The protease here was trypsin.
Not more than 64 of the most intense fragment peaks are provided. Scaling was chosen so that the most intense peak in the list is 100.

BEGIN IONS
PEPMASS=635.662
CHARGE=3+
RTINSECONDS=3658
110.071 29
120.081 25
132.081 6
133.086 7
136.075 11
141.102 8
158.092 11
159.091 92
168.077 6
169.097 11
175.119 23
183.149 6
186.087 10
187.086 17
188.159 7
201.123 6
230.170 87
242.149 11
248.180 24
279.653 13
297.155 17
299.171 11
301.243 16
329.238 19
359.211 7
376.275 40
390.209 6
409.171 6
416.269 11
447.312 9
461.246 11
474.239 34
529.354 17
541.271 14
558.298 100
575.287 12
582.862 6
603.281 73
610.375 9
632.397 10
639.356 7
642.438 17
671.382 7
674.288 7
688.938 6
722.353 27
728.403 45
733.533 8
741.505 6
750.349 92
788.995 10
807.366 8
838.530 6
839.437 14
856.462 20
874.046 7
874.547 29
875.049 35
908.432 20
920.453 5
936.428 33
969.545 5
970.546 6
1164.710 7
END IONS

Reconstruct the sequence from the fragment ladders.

The precursor, m/z 635.662 with charge state 3+, has neutral mass 1903.964 Da.

y ions: C-terminus first, starting mass water plus a proton (19.018):
y1 175.119: +156.101 = R
y3 390.209: +215.090 = a gap that could be N + T, or Q + S
y4 461.246: +71.037 = A
y5 558.298: +97.052 = P
y6 671.382: +113.084 = L/I
y7 728.403: +57.021 = G
y8 856.462: +128.059 = Q
y9 969.545: +113.083 = L/I
Final y -> MH+: 935.43 = unidentified residues

The b-ion series, read from the N-terminus, with a start of 1.007 (one proton):
b1 359.211: +358.204 = E with the terminal +229.16
b2 474.239: +115.028 = D
b3 603.281: +129.042 = E
b4 750.349: +147.068 = F
b5 936.428: +186.079 = W

What the steps support is [TMT6plex]-EDEFWLQGLPA[215.090]R; they leave the rest open. L = Leu or Ile.

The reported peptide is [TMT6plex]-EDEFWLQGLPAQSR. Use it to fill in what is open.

Gap 215.090 -> QS (215.091)
Total: 1903.963 Da calculated, 1903.964 Da from the precursor.

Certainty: 99%
Assigned peaks: 120.081 [imm(F)], 141.102 [PA-28 internal], 158.092 [y1-17], 159.091 [imm(W)], 169.097 [PA internal], 175.119 [y1], 186.087 [QG internal], 230.170 [tag ion], 242.149 [LQ internal], 279.653 [y5^2], 297.155 [PAQ internal], 299.171 [LQG internal], 359.211 [b1], 390.209 [y3], 461.246 [y4], 474.239 [b2], 541.271 [y5-17], 558.298 [y5], 575.287 [a3], 603.281 [b3], 671.382 [y6], 722.353 [a4], 728.403 [y7], 750.349 [b4], 839.437 [y8-17], 856.462 [y8], 908.432 [a5], 936.428 [b5], 969.545 [y9], 970.546 [y9 M+1]
Likely also present: [TMT6plex]-VSLIVC[Carbamidomethyl]SALK[TMT6plex]K[TMT6plex]/3 at m/z 635.74, with 376.275 [y1], 416.269 [b2], 529.354 [b3], 642.438 [b4], 733.533 [y2], 741.505 [b5], 1164.710 [y6]